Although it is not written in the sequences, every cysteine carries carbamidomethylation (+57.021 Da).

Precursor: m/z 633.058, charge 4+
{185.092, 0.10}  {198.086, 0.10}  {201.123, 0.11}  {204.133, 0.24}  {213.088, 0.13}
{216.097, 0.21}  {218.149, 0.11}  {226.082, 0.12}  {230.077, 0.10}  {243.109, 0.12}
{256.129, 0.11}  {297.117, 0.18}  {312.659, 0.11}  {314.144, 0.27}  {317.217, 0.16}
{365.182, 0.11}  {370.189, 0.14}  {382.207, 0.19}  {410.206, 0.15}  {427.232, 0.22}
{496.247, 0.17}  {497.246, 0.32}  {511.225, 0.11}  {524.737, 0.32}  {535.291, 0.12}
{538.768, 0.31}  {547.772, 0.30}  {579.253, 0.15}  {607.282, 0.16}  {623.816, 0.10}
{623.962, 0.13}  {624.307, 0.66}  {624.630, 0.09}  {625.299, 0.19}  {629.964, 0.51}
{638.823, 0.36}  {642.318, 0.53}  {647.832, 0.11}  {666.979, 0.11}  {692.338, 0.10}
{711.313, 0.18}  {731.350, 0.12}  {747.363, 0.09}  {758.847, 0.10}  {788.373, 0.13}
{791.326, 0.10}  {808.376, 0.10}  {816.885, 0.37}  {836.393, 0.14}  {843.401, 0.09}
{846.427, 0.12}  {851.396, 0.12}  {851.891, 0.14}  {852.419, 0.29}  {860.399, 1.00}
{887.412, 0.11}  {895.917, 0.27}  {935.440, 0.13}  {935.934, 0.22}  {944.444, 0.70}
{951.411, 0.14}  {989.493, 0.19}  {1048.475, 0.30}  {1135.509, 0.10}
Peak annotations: [(204.133, "y2 +GK"), (317.217, "y3 +L"), (535.291, "y5 +SM"), (852.419, "y8 +SMV"), (989.493, "y9 +H"), (731.350, "y13 2+"), (788.373, "y14 2+ +N"), (816.885, "y15 2+ +G"), (860.399, "y16 2+ +S"), (895.917, "y17 2+ +A"), (944.444, "y18 2+ +P"), (629.964, "y18 3+"), (243.109, "b2 +QN"), (314.144, "b3 +A"), (427.232, "b4 +I"), (642.318, "b6 +SQ"), (808.376, "y15-NH3 2+"), (851.396, "y16-H2O 2+"), (851.891, "y16-NH3 2+"), (887.412, "y17-NH3 2+"), (935.440, "y18-H2O 2+"), (935.934, "y18-NH3 2+"), (226.082, "b2-NH3"), (297.117, "b3-NH3"), (410.206, "b4-NH3"), (496.247, "b5-H2O"), (624.307, "b6-H2O"), (625.299, "b6-NH3"), (198.086, "int(SQ-H2O)"), (201.123, "int(IS)"), (216.097, "int(SQ)"), (256.129, "int(PAS)")]
Sequence: QNAISQPASGNTFSHHSMVSMLGK, probability 90%
Theoretical neutral mass: 2528.1900 Da | Bonds covered: 14 of 23 | Species: Cricetulus griseus | Measured neutral mass: 2528.203 Da

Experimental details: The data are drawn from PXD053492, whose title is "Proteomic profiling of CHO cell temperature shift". Source organism: Cricetulus griseus. Conditions of this sample: strain: CHO-K1 (monoclonal antibody producing); material: cells; medium: SFM-II; treatment: 37 °C (no shift). The proteins were cleaved with trypsin. Mass spectrometer: Orbitrap Eclipse. Fragmentation method: HCD.